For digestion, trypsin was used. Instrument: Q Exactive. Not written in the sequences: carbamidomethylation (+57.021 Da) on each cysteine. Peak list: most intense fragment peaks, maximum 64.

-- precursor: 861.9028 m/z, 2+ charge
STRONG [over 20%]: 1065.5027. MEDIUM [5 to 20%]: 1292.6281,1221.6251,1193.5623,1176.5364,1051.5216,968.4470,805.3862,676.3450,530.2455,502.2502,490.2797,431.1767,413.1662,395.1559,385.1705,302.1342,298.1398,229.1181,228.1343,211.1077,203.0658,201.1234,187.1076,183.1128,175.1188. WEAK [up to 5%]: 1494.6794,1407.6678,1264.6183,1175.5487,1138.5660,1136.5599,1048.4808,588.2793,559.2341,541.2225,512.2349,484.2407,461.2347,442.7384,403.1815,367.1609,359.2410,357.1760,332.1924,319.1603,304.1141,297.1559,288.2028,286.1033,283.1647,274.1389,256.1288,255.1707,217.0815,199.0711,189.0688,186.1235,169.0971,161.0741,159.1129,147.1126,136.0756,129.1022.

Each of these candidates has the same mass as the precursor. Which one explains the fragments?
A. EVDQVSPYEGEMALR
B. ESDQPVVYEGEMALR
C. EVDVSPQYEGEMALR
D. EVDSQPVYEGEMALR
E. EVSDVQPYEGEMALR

Option E: EVSDVQPYEGEMALR. Match counts for b and y ions: 10 for A, 8 for B, 11 for C, 12 for D and 15 for E.

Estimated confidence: high, 99%
Assigned peaks: imm(Y) = 136.0756, y1 = 175.1188, a2 = 201.1234, internal-SD = 203.0658, b2-H2O = 211.1077, internal-VQ = 228.1343, b2 = 229.1181, y2 = 288.2028, b3-H2O = 298.1398, internal-VSD = 302.1342, y3 = 359.2410, b4-H2O = 413.1662, b4 = 431.1767, y4 = 490.2797, b5-H2O = 512.2349, b5 = 530.2455, y10-H2O 2+ = 588.2793, y6 = 676.3450, y7 = 805.3862, y8 = 968.4470, y9-NH3 = 1048.4808, y9 = 1065.5027, y10-H2O = 1175.5487, y10-NH3 = 1176.5364, y10 = 1193.5623, y11 = 1292.6281, y12 = 1407.6678, y13 = 1494.6794
Probable second peptide in the scan: VSESVGIYEVTHQFK (2+), giving y1 = 147.1126, b2 = 187.1076, b4 = 403.1815, b5 = 502.2502, y8 = 1051.5216, y10 = 1221.6251